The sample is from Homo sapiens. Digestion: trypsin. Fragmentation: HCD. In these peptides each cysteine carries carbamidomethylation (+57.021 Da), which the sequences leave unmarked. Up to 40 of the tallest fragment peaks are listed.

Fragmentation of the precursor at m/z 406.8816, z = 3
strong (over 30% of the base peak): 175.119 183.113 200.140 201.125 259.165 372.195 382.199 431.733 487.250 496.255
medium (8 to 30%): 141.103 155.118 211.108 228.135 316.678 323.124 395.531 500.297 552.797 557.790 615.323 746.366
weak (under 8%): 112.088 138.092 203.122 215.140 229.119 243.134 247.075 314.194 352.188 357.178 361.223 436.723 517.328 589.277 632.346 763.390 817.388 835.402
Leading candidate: NLEVMDSVRR (confidence 0.99)
Modifications: none; Calculated mass: 1217.6187 Da; Error: +3.5 ppm; Share of listed intensity explained: 76%; Protein match: Protein Wnt-4 (WNT4, P56705); Residues: 60-69; Measured neutral mass: 1217.623 Da; Order taken from the database: S7-R9
Peak labels: 112.088 -> R-NH3 immonium | 175.119 -> y1 | 200.140 -> a2 | 201.125 -> internal EV-CO | 211.108 -> b2-NH3 | 215.140 -> internal LE-CO | 228.135 -> b2 | 229.119 -> internal EV | 243.134 -> internal LE | 247.075 -> internal MD | 259.165 -> y4^2+ | 314.194 -> y2-NH3 | 316.678 -> y5^2+ | 357.178 -> b3 | 382.199 -> y6^2+ | 431.733 -> y7^2+ | 487.250 -> y8-H2O^2+ | 496.255 -> y8^2+ | 500.297 -> y4-NH3 | 552.797 -> y9^2+ | 615.323 -> y5-NH3 | 632.346 -> y5 | 746.366 -> y6-NH3 | 763.390 -> y6